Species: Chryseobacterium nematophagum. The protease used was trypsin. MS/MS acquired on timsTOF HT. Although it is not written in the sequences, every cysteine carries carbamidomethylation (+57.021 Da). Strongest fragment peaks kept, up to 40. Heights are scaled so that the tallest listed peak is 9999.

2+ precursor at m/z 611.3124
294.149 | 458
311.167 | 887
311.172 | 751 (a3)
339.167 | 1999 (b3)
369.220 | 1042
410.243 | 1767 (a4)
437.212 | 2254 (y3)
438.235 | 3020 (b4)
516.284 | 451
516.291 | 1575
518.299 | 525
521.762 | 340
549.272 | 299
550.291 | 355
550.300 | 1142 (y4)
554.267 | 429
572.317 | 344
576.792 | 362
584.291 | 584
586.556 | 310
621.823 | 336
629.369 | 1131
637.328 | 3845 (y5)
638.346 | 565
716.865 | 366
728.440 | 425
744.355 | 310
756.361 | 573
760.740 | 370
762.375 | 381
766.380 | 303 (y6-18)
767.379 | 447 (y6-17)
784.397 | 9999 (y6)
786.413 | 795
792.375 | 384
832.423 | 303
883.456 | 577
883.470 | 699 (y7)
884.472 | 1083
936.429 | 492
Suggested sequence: [Gln->pyro-Glu]-QNLVFSIFDR (99%)
Error: -7.1 ppm | Matched intensity: 62% | Backbone bonds with an ion: 5 of 9 | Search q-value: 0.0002 | Order taken from the database: Q1-L3, F8-R10